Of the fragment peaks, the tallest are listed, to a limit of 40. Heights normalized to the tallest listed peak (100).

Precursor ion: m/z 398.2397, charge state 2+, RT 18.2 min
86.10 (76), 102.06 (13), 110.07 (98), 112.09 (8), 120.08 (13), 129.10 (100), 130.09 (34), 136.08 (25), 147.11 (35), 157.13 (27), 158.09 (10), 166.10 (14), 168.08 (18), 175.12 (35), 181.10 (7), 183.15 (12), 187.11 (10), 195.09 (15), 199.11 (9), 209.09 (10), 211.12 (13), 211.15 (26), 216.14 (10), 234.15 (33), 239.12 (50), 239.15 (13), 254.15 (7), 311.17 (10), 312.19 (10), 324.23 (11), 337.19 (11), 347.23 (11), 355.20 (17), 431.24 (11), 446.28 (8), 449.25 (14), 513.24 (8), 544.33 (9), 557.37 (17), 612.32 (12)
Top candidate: HTPLISK
ID confidence: 98%
Chemical formula: C36H62N10O10; Calculated mass: 794.4650 Da; Mass error: -0.2 ppm; Intensity explained: 67%; Protein match: RAS protein activator like-3 (Rasal3, Q8C2K5); Location: 804-810; Organism: Mus musculus
Peak annotations: 129.10 -> y1-H2O; 110.07 -> immonium H; 86.10 -> immonium L/I; 239.12 -> b2; 147.11 -> y1; 130.09 -> y1-NH3; 234.15 -> y2; 211.15 -> int PL; 557.37 -> y5; 449.25 -> b4; 211.12 -> a2; 183.15 -> int PL-CO; 431.24 -> b4-H2O; 347.23 -> y3; 324.23 -> int PLI; 312.19 -> int TPL; 216.14 -> y2-H2O; 544.33 -> b5-H2O; 199.11 -> int TP; 181.10 -> int TP-H2O

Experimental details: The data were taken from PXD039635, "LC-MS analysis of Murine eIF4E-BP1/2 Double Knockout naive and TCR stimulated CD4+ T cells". The sample was taken from Mus musculus. The peptides result from digestion with trypsin. Instrument of acquisition: Orbitrap Fusion.